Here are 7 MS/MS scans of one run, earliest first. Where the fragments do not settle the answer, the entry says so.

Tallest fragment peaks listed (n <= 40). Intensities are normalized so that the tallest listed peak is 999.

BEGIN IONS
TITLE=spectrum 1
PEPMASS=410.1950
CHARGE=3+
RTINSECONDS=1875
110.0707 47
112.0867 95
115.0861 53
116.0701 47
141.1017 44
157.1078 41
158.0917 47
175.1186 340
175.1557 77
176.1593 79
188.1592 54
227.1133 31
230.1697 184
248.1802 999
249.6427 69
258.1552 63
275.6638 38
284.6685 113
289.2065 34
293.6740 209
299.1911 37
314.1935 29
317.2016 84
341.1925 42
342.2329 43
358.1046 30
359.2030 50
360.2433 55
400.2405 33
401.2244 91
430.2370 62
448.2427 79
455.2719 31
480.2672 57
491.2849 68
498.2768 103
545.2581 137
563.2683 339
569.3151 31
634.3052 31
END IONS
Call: [+229.1629]-S[+79.9663]MDAPSRR (0.70); or [+229.1629]-SMDAPS[+79.9663]RR (0.30)
The fragments leave the site open.
Protein: U2 snRNP-associated SURP motif-containing protein (U2SURP, O15042)
Protein positions: 244-251
Assignments (first sequence):
112.0867	imm R-17
157.1078	y1-18
158.0917	y1-17
175.1186	y1
230.1697	cleaved tag
249.6427	y4-17^2
258.1552	y4^2
284.6685	y5-18^2
293.6740	y5^2
314.1935	y2-17
341.1925	int PSR
400.2405	y3-18
401.2244	y3-17
430.2370	b2-98
498.2768	y4-17
545.2581	b3-98
569.3151	y5-17

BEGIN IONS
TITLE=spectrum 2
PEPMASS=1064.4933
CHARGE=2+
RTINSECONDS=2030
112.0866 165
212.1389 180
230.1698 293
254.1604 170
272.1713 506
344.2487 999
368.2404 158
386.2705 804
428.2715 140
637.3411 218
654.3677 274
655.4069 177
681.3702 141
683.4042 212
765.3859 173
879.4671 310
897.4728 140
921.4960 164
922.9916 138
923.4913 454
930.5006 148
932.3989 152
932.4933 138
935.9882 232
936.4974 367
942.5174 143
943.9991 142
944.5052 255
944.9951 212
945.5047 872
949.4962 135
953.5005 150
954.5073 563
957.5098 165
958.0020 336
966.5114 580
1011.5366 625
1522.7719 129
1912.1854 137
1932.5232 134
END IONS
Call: [+229.1629]-RPAEATSS[+79.9663]PTS[+79.9663]PERPR (0.70); or [+229.1629]-RPAEATSS[+79.9663]PT[+79.9663]SPERPR (0.10); or [+229.1629]-RPAEATSSPT[+79.9663]S[+79.9663]PERPR (0.05)
The fragments leave the site open.
Protein: Multiple myeloma tumor-associated protein 2 (MMTAG2, Q9BU76)
Protein positions: 210-225
Assignments (first sequence):
112.0866	imm R-17
230.1698	cleaved tag
254.1604	y2-18
272.1713	y2
386.2705	b1
428.2715	y3
637.3411	y5-17
654.3677	y5
655.4069	a4
683.4042	b4
921.4960	y8-98
942.5174	b7
1011.5366	b8-98

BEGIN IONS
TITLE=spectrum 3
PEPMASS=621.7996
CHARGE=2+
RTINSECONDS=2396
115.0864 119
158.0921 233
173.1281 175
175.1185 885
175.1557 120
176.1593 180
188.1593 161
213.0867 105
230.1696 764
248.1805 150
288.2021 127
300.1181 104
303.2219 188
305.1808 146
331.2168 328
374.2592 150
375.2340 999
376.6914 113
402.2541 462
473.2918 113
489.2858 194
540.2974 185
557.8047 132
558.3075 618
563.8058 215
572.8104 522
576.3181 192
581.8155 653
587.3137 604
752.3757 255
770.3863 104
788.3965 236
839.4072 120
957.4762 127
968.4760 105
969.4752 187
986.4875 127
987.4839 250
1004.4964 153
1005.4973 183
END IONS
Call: [+229.1629]-TASS[+79.9663]PDSLR (0.99)
Assignments:
158.0921	y1-17
175.1185	y1
213.0867	int PD
230.1696	cleaved tag
288.2021	y2
300.1181	int PDS
303.2219	a1
331.2168	b1
374.2592	a2
375.2340	y3
402.2541	b2
489.2858	b3
558.3075	b4-98
572.8104	precursor-98^2
587.3137	y5
770.3863	b6-98

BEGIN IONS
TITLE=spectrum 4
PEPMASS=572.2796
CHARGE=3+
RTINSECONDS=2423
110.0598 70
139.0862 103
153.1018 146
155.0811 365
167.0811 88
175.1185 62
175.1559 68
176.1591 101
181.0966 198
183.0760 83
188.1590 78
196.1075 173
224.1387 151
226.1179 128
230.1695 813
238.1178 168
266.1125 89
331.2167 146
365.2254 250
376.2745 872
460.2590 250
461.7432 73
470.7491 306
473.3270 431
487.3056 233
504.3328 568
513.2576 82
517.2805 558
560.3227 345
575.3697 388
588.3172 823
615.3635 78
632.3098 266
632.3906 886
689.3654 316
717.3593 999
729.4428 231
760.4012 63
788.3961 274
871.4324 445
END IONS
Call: [+229.1629]-ASEDTTSGS[+79.9663]PPK[+229.1629] (0.45); or [+229.1629]-ASEDTT[+79.9663]SGSPPK[+229.1629] (0.15); or [+229.1629]-ASEDT[+79.9663]TSGSPPK[+229.1629] (0.15); or [+229.1629]-ASEDTTS[+79.9663]GSPPK[+229.1629] (0.10)
The fragments leave the site open.
Protein: Apoptosis inhibitor 5 (API5, Q9BZZ5)
Protein positions: 456-467
Assignments (first sequence):
230.1695	cleaved tag
376.2745	y1
473.3270	y2
517.2805	b3
632.3098	b4

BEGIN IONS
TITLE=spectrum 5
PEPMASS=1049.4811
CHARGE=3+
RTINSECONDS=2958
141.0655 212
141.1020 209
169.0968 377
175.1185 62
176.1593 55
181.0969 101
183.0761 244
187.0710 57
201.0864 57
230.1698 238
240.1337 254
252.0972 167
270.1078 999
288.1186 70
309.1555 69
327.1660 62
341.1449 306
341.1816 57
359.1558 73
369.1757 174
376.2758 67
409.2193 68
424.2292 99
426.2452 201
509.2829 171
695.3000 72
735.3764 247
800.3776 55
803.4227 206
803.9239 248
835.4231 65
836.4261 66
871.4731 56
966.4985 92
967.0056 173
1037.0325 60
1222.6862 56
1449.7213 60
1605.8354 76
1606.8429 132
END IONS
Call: [+42.0106]-SASAPAAEGEGT[+79.9663]PTQPASEK[+229.1629]EPEM[+15.9949]PGPR (0.35); or [+42.0106]-SASAPAAEGEGTPT[+79.9663]QPASEK[+229.1629]EPEM[+15.9949]PGPR (0.25)
The fragments leave the site open.
Assignments (first sequence):
175.1185	y1
183.0761	b2-18
201.0864	b2
230.1698	cleaved tag
240.1337	int APA
270.1078	b3-18
288.1186	b3
309.1555	int PTQ-18
327.1660	int PTQ
341.1449	b4-18
359.1558	b4
369.1757	int PAAE
409.2193	y4-17
426.2452	y4
509.2829	y5-64
735.3764	y7-64
803.4227	y13-64^2
803.9239	y13-64^2+i
835.4231	y13^2
871.4731	int PASEK[+229.1629]E
1605.8354	y13-64
1606.8429	y13-64+i

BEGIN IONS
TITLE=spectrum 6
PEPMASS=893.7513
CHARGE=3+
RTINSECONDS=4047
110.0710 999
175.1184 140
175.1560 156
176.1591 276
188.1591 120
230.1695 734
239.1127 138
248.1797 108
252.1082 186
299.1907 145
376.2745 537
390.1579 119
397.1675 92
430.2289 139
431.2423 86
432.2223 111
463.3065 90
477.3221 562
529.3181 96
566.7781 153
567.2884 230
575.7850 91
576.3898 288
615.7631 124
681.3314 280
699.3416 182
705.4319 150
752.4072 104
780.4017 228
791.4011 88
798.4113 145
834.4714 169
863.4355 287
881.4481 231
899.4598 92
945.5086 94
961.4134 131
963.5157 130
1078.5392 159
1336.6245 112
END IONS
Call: [+229.1629]-S[+79.9663]MHNVTHNLEEDEEEVTK[+229.1629] (0.99)
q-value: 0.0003
Protein: Protein FAM83B (FAM83B, Q5T0W9)
Protein positions: 709-726
Assignments:
110.0710	imm H
230.1695	cleaved tag
239.1127	int TH
252.1082	int HN
376.2745	y1
390.1579	b4^2
397.1675	b1
430.2289	b2-98
477.3221	y2
566.7781	b8-98^2
567.2884	b3-98
576.3898	y3
615.7631	b8^2
681.3314	b4-98
705.4319	y4
780.4017	b5-98
834.4714	y5
881.4481	b6-98
945.5086	y6-18
961.4134	b6-18
963.5157	y6
1078.5392	y7
1336.6245	y9

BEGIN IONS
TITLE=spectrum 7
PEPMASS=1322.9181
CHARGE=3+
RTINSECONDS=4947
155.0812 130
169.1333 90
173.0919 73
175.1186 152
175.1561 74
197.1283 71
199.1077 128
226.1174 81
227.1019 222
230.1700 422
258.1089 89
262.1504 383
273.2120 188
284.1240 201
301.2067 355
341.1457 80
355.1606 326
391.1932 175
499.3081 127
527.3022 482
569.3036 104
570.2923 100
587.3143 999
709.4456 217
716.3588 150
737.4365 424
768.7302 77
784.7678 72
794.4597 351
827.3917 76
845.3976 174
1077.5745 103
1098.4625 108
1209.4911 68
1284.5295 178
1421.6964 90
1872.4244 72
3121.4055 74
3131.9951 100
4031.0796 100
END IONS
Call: [+229.1629]-APEPLGPADQSELGPEQLEAEVGES[+79.9663]S[+79.9663]DEEPVESR (0.55); or [+229.1629]-APEPLGPADQS[+79.9663]ELGPEQLEAEVGES[+79.9663]SDEEPVESR (0.20); or [+229.1629]-APEPLGPADQS[+79.9663]ELGPEQLEAEVGESS[+79.9663]DEEPVESR (0.15)
The fragments leave the site open.
Protein: Caveolae-associated protein 3 (CAVIN3, Q969G5)
Protein positions: 141-174
Assignments (first sequence):
155.0812	int GP
169.1333	int PV-28
175.1186	y1
197.1283	int PV
199.1077	int PE-28
226.1174	int GPA
227.1019	int PE
230.1700	cleaved tag
258.1089	int EQ
262.1504	y2
273.2120	a1
284.1240	int PAD
301.2067	b1
341.1457	int GPAD
355.1606	int PEQ
391.1932	y3
499.3081	a3
527.3022	b3
569.3036	y5-18
570.2923	y5-17
587.3143	y5
709.4456	a5
716.3588	y6
737.4365	b5
794.4597	b6
827.3917	y7-18
845.3976	y7
1077.5745	b9
1421.6964	b12

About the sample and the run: The sample material stems from Homo sapiens. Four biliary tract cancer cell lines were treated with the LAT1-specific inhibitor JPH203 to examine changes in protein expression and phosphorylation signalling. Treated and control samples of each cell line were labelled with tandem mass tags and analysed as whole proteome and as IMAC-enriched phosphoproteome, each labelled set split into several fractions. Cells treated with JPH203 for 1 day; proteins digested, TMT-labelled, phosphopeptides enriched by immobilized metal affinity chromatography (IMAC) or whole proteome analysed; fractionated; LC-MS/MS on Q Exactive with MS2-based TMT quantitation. Recorded for this sample: strain: KKU-213; material: biliary tract cancer cells; extract: IMAC phosphopeptide enrichment. The sample was digested using trypsin. Instrument: Q Exactive.